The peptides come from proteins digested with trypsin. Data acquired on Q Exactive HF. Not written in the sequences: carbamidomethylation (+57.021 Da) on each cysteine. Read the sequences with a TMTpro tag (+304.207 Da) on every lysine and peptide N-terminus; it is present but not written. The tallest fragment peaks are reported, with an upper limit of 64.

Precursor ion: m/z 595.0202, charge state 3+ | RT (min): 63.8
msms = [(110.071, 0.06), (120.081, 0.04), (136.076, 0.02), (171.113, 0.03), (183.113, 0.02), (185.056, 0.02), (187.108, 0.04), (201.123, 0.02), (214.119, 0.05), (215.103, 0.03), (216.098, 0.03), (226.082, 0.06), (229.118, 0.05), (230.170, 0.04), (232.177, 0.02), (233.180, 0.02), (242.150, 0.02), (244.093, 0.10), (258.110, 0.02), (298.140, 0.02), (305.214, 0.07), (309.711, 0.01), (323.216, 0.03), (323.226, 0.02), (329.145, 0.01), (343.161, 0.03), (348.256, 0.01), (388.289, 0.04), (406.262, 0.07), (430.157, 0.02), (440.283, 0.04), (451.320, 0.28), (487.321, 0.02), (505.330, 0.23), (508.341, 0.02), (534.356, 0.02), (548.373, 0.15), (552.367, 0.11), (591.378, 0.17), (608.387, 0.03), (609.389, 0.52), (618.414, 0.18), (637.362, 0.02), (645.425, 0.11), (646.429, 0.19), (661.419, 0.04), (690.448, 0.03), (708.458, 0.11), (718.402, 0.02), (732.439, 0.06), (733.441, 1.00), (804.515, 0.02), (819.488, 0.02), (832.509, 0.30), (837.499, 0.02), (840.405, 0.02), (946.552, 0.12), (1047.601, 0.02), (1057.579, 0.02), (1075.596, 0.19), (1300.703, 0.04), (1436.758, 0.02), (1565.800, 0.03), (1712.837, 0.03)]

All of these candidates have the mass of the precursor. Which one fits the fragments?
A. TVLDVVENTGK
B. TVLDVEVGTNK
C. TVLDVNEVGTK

C, TVLDVNEVGTK.

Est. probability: 99%
Fragment matches: 451.320: y1 | 552.367: y2 | 609.389: y3 | 708.458: y4 | 837.499: y5 | 406.262: b1 | 505.330: b2 | 618.414: b3 | 733.441: b4 | 832.509: b5 | 946.552: b6 | 1075.596: b7 | 534.356: y2-H2O | 591.378: y3-H2O | 690.448: y4-H2O | 819.488: y5-H2O | 487.321: b2-H2O | 1057.579: b7-H2O | 804.515: a5 | 1047.601: a7 | 187.108: int(DV-CO) | 201.123: int(LD-CO) | 214.119: int(VN) | 215.103: int(DV) | 216.098: int(NE-CO) | 226.082: int(NE-H2O) | 229.118: int(LD) | 244.093: int(NE) | 329.145: int(DVN) | 343.161: int(VNE) | 305.214: intact tag